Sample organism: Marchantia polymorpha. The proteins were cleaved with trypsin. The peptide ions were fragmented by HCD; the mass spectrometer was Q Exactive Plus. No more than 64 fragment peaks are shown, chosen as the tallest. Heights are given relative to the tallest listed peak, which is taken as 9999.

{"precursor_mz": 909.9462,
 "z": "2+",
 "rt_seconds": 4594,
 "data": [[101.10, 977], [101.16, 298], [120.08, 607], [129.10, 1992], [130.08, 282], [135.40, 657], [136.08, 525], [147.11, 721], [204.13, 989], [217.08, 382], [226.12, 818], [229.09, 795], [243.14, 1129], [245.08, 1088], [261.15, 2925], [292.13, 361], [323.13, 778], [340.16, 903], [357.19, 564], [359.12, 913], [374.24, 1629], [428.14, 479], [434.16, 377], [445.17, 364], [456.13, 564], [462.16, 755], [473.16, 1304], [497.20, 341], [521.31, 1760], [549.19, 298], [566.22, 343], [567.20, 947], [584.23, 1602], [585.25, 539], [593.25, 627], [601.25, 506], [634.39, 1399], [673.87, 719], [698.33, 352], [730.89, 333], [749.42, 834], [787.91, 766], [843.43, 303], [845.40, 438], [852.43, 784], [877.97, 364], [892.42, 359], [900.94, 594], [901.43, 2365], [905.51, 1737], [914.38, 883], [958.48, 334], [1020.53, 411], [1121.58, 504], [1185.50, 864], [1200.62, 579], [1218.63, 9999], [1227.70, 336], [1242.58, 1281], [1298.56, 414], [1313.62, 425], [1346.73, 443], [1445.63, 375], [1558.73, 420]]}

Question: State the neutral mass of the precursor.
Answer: Multiplying (m/z − 1.00728) by 2 gives a neutral mass of 1817.878 Da.

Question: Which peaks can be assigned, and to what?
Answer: [(147.11, "y1"), (204.13, "y2"), (261.15, "y3"), (374.24, "y4"), (521.31, "y5"), (634.39, "y6"), (749.42, "y7"), (905.51, "y9"), (1020.53, "y10"), (1121.58, "y11"), (1218.63, "y12"), (1346.73, "y13"), (673.87, "y13++"), (730.89, "y14++"), (787.91, "y15++"), (852.43, "y16++"), (245.08, "b2"), (359.12, "b3"), (473.16, "b4"), (601.25, "b5"), (914.38, "b8"), (1185.50, "b11"), (593.25, "b11++"), (1558.73, "b14"), (129.10, "y1-H2O"), (130.08, "y1-NH3"), (243.14, "y3-H2O"), (1200.62, "y12-H2O"), (843.43, "y16-H2O++"), (456.13, "b4-NH3"), (584.23, "b5-NH3"), (217.08, "a2"), (445.17, "a4"), (900.94, "precursor-H2O++"), (901.43, "precursor-NH3++"), (229.09, "int. NN"), (357.19, "int. NNK"), (585.25, "int. PTDGVD"), (120.08, "immonium F")]

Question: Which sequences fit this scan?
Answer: DENNKPTDGVDIFLGGK
ID confidence: 0.99
Runners-up: none found

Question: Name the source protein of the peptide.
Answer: Ferredoxin--nitrite reductase, chloroplastic (Mp_3g24720, A0AAF6B4F9), residues 564 to 580.

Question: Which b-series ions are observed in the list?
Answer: b2, b3, b4, b5, b8, b11 and b14.